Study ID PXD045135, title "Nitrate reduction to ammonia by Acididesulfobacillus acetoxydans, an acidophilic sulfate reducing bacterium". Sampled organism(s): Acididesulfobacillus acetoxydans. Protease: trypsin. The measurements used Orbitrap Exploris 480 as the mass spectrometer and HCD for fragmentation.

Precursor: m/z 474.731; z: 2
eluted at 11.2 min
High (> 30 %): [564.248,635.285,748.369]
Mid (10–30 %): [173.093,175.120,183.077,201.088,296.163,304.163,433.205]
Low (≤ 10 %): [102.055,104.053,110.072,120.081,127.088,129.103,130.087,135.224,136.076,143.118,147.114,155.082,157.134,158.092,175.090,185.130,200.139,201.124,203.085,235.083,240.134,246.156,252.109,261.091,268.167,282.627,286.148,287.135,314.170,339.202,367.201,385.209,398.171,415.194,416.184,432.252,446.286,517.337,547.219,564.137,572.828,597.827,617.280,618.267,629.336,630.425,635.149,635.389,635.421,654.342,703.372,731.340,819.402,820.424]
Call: EALAMEER (almost certain, 99%)
Molecular formula: C38H65N11O15S | Matched intensity: 81% | Backbone bonds with an ion: 7 of 7 | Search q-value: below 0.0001 | Source protein: Methyltransferase domain protein (DEACI_1612, A0A8S0W7N2) | Location: 202-209 | Residues whose order the peaks leave open: none
Fragment annotation:
y1+	175.120
y2+	304.163
y3+	433.205
y4+	564.248
y4++	282.627
y5+	635.285
y6+	748.369
y7+	819.402
b2+	201.088
b3+	314.170
b4+	385.209
y1-NH3+	158.092
y2-NH3+	287.135
y3-H2O+	415.194
y3-NH3+	416.184
y4-NH3+	547.219
y5-H2O+	617.280
y6-NH3+	731.340
b2-H2O+	183.077
b3-H2O+	296.163
b4-H2O+	367.201
a1+	102.055
a2+	173.093
internal AL-CO	157.134
internal AM-CO	175.090
internal AL	185.130
internal AM	203.085
internal ME	261.091
M immonium	104.053